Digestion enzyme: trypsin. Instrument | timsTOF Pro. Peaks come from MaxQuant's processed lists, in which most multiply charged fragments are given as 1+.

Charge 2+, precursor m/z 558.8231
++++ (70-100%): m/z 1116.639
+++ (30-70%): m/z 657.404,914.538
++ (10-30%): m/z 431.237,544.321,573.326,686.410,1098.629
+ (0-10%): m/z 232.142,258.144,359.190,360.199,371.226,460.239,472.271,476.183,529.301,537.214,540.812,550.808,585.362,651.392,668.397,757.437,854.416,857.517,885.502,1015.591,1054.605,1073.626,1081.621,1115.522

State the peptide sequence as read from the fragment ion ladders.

The 2+ precursor at m/z 558.8231 corresponds to a neutral mass of 1115.632 Da.

In the y series, reading runs from the C-terminus and begins at water plus a proton (19.018):
y2 232.142: +213.124 = a gap that may be G + R, or N + V (this step gives no order)
y3 360.199: +128.057 = Q
y4 431.237: +71.038 = A
y5 544.321: +113.084 = L/I
y6 657.404: +113.083 = L/I
y? 857.517: +200.113 = a gap that may be L/I + S, or T + V (this step gives no order)
y? 914.538: +57.021 = G
y? 1015.591: +101.053 = T
Remainder from the last y ion to MH+: 101.05 = T

From a start of one proton (1.007), the b ions read from the N-terminal end:
b? 460.239: +459.232 = a gap, not read here
b? 573.326: +113.087 = L/I
b? 686.410: +113.084 = L/I
b? 757.437: +71.027 = A
b? 885.502: +128.065 = Q
MH+ - H2O - last b ion: 213.13 = a gap that may be G + R, or N + V (this step gives no order)

These singly charged ions give only part of the sequence: TTG[gap 200.113]LLAQ[gap 213.124]. Mass does not tell L from I, so L stands for either.

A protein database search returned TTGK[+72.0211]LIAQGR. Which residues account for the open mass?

200.113 Da is K[+72.0211], whose residues add up to 200.116.
213.124 Da is GR, whose residues add up to 213.123.
Calculated mass 1115.630 Da; observed 1115.632 Da.

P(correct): 0.90
Peak annotations: 232.14 -> y2+, 258.14 -> int GK[+72.0211], 359.19 -> int TGK[+72.0211], 360.20 -> y3+, 371.23 -> int GK[+72.0211]L, 431.24 -> y4+, 460.24 -> b4+, 544.32 -> y5+, 573.33 -> b5+, 657.40 -> y6+, 668.40 -> b6-H2O+, 686.41 -> b6+, 757.44 -> b7+, 857.52 -> y7+, 885.50 -> b8+, 914.54 -> y8+, 1015.59 -> y9+, 1116.64 -> precursor+